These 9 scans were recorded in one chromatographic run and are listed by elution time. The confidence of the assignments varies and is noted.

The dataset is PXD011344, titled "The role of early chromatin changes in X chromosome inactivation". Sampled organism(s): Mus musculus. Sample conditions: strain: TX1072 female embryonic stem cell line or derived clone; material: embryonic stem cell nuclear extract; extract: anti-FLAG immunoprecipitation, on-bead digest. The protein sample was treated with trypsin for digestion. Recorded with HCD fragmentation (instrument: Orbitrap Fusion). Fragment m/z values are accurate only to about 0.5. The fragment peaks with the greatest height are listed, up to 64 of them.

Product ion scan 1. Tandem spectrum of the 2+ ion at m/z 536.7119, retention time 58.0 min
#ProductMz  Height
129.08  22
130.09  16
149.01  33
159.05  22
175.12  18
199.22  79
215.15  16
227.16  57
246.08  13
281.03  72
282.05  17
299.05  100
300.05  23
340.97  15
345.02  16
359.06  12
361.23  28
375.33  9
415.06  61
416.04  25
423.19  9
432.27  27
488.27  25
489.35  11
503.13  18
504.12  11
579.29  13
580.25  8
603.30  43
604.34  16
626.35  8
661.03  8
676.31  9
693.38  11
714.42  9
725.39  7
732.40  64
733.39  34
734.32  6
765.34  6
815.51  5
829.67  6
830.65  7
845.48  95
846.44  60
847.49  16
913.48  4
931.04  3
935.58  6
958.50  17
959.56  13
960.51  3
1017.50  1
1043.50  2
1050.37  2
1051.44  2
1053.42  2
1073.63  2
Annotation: nothing assigned
Leading candidate: none found
Measured neutral mass: 1071.409 Da

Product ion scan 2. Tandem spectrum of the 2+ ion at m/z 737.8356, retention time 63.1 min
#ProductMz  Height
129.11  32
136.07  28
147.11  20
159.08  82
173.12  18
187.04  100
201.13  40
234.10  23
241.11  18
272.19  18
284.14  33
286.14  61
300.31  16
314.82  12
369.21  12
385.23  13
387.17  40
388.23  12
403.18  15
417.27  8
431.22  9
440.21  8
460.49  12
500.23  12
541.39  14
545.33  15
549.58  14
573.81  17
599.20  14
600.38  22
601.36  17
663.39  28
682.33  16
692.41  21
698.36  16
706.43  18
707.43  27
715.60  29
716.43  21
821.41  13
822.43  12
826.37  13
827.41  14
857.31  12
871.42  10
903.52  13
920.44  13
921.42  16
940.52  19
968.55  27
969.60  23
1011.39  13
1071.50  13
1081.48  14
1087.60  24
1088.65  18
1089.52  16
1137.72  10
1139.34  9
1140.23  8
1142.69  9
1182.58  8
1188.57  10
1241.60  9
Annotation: nothing assigned
Leading candidate: no confident match
Measured neutral mass: 1473.657 Da

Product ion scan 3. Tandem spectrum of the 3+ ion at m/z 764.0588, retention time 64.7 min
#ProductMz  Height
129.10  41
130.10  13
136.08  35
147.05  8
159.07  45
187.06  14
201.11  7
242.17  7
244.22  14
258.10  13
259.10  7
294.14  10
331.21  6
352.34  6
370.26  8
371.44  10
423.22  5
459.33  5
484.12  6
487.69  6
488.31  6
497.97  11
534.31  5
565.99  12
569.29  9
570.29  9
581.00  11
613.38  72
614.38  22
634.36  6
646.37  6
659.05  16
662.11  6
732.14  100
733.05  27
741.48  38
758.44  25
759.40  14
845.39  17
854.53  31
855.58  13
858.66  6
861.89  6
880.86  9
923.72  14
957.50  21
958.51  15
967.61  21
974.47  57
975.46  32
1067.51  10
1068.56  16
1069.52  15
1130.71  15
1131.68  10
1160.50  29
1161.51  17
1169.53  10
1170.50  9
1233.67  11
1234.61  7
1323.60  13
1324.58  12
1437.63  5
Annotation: nothing assigned
Leading candidate: no reliable match
Measured neutral mass: 2289.155 Da

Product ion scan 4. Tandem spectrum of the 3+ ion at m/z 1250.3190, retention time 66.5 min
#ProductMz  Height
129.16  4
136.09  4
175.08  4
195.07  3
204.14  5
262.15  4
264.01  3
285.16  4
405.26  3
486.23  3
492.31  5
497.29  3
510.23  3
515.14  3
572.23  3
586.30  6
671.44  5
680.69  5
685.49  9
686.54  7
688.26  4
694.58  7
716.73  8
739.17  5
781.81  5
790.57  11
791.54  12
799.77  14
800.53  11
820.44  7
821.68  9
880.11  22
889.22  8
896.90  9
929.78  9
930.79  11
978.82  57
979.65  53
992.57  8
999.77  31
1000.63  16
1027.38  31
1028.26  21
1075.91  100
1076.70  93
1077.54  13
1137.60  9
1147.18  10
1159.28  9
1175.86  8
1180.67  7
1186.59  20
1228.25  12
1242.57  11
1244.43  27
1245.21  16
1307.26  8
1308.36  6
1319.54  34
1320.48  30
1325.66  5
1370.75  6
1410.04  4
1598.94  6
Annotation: nothing assigned
Leading candidate: unassigned
Measured neutral mass: 3747.935 Da

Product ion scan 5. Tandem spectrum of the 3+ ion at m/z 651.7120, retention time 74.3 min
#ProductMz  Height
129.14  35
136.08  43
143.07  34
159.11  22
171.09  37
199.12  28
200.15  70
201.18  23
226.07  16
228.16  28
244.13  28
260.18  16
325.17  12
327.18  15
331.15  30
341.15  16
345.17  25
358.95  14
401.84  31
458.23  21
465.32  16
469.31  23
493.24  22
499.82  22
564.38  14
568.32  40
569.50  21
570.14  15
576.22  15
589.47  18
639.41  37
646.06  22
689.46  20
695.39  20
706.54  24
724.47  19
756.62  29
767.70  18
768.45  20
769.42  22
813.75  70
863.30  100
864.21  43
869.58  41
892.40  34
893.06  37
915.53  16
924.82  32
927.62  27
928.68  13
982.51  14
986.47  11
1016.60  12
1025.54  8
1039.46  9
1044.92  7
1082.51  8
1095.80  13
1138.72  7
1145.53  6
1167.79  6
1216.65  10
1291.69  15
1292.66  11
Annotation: nothing assigned
Leading candidate: not identified
Measured neutral mass: 1952.114 Da

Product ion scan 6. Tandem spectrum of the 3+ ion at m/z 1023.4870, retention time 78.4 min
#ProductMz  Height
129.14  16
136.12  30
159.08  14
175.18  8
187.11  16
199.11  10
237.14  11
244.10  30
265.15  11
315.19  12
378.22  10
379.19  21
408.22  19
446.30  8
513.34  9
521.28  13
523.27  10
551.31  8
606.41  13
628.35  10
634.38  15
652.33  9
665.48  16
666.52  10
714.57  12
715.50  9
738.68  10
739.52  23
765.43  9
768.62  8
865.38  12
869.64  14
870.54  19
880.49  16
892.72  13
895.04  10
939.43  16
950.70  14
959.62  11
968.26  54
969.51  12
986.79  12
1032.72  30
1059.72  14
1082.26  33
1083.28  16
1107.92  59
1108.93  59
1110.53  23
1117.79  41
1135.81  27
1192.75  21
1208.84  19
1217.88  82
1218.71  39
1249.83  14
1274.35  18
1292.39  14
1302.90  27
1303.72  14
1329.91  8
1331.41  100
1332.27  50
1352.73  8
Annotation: nothing assigned
Leading candidate: unidentified
Measured neutral mass: 3067.439 Da

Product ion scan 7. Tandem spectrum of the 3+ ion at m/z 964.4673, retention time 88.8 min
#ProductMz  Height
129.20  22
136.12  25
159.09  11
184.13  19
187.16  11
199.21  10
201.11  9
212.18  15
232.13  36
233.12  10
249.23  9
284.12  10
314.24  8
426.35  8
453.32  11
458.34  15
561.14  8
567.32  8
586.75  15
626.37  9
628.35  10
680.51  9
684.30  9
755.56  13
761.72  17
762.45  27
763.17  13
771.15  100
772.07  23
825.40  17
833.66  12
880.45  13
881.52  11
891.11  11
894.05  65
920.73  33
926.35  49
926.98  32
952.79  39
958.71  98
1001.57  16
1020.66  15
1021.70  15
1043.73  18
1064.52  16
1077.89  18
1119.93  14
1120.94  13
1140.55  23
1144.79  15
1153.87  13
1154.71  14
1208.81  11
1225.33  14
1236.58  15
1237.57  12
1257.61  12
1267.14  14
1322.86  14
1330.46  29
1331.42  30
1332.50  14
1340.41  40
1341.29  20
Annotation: nothing assigned
Leading candidate: not identified
Measured neutral mass: 2890.380 Da

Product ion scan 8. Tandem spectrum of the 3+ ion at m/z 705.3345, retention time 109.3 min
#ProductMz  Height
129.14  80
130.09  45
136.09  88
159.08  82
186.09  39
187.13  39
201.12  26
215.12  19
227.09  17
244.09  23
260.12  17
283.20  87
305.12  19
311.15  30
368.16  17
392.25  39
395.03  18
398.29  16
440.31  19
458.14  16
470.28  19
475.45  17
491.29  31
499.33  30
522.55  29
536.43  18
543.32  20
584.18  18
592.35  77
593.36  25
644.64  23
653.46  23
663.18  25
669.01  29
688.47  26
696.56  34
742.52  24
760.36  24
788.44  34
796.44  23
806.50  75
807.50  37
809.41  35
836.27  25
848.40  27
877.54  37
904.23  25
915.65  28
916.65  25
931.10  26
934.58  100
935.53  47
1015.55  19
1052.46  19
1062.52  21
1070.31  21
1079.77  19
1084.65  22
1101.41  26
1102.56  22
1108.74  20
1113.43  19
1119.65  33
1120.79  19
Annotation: nothing assigned
Leading candidate: unassigned
Measured neutral mass: 2112.982 Da

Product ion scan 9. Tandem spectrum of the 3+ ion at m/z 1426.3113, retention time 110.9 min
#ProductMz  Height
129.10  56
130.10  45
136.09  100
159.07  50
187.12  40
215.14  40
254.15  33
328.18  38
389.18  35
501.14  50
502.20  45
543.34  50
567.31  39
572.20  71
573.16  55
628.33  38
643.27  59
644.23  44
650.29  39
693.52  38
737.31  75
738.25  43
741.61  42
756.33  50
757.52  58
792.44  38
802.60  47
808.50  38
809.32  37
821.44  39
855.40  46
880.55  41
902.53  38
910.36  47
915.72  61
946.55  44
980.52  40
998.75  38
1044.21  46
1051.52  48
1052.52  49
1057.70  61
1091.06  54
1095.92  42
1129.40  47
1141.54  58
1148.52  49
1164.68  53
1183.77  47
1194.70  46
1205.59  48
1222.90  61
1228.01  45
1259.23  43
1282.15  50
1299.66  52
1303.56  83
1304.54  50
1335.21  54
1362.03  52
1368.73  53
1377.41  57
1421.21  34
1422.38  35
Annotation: nothing assigned
Leading candidate: none found
Measured neutral mass: 4275.912 Da